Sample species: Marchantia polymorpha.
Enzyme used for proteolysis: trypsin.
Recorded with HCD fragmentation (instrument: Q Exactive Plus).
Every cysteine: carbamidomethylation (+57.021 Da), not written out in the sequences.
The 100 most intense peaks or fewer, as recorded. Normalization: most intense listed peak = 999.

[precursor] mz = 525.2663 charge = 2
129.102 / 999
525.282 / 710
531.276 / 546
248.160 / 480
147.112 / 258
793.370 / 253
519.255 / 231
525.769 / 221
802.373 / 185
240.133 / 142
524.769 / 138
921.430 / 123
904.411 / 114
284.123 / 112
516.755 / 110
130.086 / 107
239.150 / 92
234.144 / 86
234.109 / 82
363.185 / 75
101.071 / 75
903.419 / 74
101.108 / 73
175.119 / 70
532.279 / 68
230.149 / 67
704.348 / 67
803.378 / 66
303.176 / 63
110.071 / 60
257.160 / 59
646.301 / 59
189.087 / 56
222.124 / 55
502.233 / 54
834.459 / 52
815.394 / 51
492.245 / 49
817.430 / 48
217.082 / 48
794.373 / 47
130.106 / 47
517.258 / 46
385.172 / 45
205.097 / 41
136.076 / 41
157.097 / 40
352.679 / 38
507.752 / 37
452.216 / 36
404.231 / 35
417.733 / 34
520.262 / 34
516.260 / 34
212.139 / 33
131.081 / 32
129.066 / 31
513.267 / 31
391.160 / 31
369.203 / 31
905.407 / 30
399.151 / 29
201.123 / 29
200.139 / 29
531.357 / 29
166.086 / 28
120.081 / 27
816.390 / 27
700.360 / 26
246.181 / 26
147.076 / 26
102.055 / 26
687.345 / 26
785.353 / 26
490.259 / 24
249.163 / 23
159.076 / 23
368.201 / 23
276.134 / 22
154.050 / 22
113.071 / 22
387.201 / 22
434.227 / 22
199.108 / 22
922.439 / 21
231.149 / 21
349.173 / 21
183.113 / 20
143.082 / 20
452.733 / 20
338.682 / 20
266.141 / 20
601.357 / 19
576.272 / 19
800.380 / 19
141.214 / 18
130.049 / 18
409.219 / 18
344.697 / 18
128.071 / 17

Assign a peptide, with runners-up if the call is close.
KQFDPADTK
Reliability: almost certain, 99%
Not ruled out: none

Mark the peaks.
101.071 -> Imm-Q, 101.108 -> a1, 120.081 -> Imm-F, 129.102 -> y1-H2O, 130.086 -> y1-NH3, 130.106 -> y1-H2O 13C, 147.112 -> y1, 189.087 -> internal DT-CO, 217.082 -> internal DT, 230.149 -> y2-H2O, 239.150 -> b2-H2O, 240.133 -> b2-NH3, 248.160 -> y2, 249.163 -> y2 13C, 257.160 -> b2, 266.141 -> y5^2, 276.134 -> internal QF, 284.123 -> internal DPA, 363.185 -> y3, 385.172 -> internal PADT, 387.201 -> b3-NH3, 391.160 -> internal QFD, 399.151 -> internal DPAD, 404.231 -> b3, 434.227 -> y4, 452.216 -> b8^2, 502.233 -> b4-NH3, 513.267 -> y5-H2O, 516.260 -> precursor-H2O^2, 516.755 -> precursor-NH3^2, 517.258 -> precursor-NH3^2 13C, 519.255 -> b4, 520.262 -> b4 13C, 531.276 -> y5, 532.279 -> y5 13C, 646.301 -> y6, 687.345 -> b6, 785.353 -> b7-NH3, 793.370 -> y7, 794.373 -> y7 13C, 802.373 -> b7, 803.378 -> b7 13C, 903.419 -> b8, 904.411 -> y8-NH3, 905.407 -> y8-NH3 13C, 921.430 -> y8, 922.439 -> y8 13C

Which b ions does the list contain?
b2, b3, b4, b6, b7 and b8.

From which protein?
Serpin domain-containing protein (AXG93_4461s1320, A0A176WRI7), residues 180 to 188 (shared; other genes: 1).

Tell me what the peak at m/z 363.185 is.
Assignment for m/z 363.185: y3, i.e. the last 3 residues (DTK), charge 1+.

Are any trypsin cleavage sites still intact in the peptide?
No cut occurred after K1, so the count is 1.